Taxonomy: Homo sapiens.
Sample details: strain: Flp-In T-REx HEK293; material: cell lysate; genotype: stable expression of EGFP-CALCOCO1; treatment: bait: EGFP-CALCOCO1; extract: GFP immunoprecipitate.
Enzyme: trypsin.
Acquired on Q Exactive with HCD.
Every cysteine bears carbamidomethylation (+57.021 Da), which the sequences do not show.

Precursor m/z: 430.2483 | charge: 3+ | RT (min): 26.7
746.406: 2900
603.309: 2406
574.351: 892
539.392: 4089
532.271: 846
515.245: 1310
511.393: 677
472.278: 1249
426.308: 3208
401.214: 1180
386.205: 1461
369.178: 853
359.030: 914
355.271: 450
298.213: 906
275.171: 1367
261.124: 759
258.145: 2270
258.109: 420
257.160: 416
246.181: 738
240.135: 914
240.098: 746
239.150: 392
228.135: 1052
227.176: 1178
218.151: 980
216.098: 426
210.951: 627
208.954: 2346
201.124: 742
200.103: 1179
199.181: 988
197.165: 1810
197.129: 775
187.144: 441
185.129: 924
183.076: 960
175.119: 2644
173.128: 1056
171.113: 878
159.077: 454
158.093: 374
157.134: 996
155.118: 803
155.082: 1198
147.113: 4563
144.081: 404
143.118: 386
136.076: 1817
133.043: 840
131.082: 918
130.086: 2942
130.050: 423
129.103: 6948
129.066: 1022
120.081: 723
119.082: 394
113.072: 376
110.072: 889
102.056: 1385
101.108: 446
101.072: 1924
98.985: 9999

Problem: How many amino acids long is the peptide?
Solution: It has 11 residues.

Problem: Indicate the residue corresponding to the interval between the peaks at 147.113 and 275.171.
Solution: The gap is 128.058, which matches glutamine (Q), residue mass 128.059.

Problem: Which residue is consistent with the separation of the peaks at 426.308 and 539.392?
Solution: The residue matching the gap of 113.084 is leucine or isoleucine (L/I), residue mass 113.084.

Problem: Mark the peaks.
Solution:
147.113  y1 +K
275.171  y2 +Q
532.271  y4 +QE
603.309  y5 +A
355.271  b3 +KLL
426.308  b4 +A
539.392  b5 +L
129.103  y1-H2O
130.086  y1-NH3
257.160  y2-H2O
258.145  y2-NH3
386.205  y3-H2O
515.245  y4-NH3
101.108  a1
511.393  a5
298.213  int(LLA)
101.072  imm Q
102.056  imm E

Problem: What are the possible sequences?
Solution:
* KLLALM[+15.9949]AQEQK (99%)